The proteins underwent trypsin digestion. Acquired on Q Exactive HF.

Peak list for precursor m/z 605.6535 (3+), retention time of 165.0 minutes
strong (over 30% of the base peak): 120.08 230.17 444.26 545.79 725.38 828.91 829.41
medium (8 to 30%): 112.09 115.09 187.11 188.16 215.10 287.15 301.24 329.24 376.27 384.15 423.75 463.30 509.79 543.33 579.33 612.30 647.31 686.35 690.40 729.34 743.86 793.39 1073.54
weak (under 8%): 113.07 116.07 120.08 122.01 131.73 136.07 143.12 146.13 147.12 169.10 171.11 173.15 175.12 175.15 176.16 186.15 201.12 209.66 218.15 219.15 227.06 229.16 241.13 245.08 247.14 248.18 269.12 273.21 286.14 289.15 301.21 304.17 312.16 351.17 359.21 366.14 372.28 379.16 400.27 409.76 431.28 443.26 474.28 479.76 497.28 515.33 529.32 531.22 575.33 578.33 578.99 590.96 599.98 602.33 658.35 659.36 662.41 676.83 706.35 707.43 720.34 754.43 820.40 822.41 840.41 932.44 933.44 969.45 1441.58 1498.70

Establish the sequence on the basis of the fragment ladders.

Precursor: m/z 605.6535; charge: 3+; neutral mass: 1813.939 Da.

y series, C-terminal end first, starting from the mass of water plus a proton (19.018):
y1 376.27: +357.25 = K(+229.16)
y2 463.30: +87.03 = S
y3 612.30: +149.00 = C(+45.99)
y4 725.38: +113.08 = L/I
y5 840.41: +115.03 = D
y6 969.45: +129.04 = E
The gap from the last y ion to the whole peptide (MH+) is 845.50, which corresponds to an unread stretch

b series (read from the N-terminus; start 1.007, a proton):
b1 329.24: +328.23 = V with the terminal +229.16
b2 444.26: +115.02 = D
b3 543.33: +99.07 = V
b4 690.40: +147.07 = F

b 690.40 plus y 969.45 differs from the neutral mass plus two protons by 156.10 = R

The matching sequence is (tmt)-VDVFREDLC(mmts)SK(tmt), which has a calculated mass of 1813.947 Da. The mass differences alone cannot distinguish L from I.

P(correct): 99%
Peak labels:
ion	m/z
immonium R-NH3	112.09
immonium F	120.08
internal DV-CO	187.11
internal DV	215.10
internal VF-CO	219.15
internal ED-H2O	227.06
tag ion	230.17
internal ED	245.08
internal VF	247.14
a1	301.24
internal FR	304.17
b1	329.24
y1	376.27
b5++	423.75
b2	444.26
y2	463.30
b6-NH3++	479.76
a3	515.33
b3	543.33
b7++	545.79
b8++	602.33
y3	612.30
a4	662.41
b9++	676.83
y9++	686.35
b4	690.40
b10++	720.34
y4	725.38
y10++	743.86
y5-H2O	822.41
y5	840.41
y6	969.45
b7-NH3	1073.54